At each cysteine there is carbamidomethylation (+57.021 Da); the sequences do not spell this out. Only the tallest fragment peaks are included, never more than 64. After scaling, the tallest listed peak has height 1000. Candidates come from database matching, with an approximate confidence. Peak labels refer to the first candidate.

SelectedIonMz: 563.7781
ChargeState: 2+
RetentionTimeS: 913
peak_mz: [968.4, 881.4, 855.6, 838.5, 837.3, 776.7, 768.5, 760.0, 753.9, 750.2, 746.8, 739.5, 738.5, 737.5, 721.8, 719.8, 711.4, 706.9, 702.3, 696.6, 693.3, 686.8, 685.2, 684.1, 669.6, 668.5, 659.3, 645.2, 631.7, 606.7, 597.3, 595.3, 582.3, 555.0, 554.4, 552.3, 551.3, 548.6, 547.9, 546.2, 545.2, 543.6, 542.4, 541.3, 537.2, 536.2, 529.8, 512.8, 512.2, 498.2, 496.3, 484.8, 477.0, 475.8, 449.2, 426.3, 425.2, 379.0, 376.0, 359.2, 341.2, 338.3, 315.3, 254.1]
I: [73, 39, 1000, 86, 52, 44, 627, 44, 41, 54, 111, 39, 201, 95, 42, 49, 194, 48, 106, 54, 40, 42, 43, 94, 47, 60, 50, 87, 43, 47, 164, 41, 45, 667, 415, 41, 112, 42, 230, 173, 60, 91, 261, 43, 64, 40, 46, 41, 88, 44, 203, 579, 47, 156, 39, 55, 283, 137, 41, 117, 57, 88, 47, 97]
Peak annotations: b3-H2O at 254.1, y2 at 338.3, b4-H2O at 341.2, b4 at 359.2, y3 at 425.2, y3 13C at 426.3, y9^2 at 484.8, y4 at 496.3, b6-H2O at 512.2, precursor-H2O^2 at 555.0, y5 at 597.3, y6-H2O at 693.3, b8 at 702.3, y6 at 711.4, y7 at 768.5, y8-NH3 at 838.5, y8 at 855.6, y9 at 968.4
Peptide candidates:
  ASISGNTASYR (confidence 99%)
Modified residues: none; Precursor mass error: +0.2 ppm; Explained intensity: 55%; Backbone bonds with an ion: 8 of 10; Residues the ladder does not order: A1-S2, Y10-R11

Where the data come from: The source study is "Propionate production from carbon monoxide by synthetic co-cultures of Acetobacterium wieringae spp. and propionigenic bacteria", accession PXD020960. The study covers Acetobacterium wieringae and Anaerotignum neopropionicum DSM 3847. Conditions of this sample: strain: Acetobacterium wieringae strain JM + Anaerotignum neopropionicum DSM 3847; material: cell pellet; treatment: carbon monoxide with 20 mM acetate; medium: basal medium with 1 mM formate, 0.1 g/L yeast extract, 20 mM acetate, CO/N2/CO2 (50:30:20) headspace; time: day 15; extract: SDS lysate, in-gel trypsin digest; fraction: gel slice 1. Proteolytic enzyme: trypsin. Fragmentation was carried out by CID, with LTQ Orbitrap as the instrument. The fragment scans are low resolution (about ±0.5 m/z).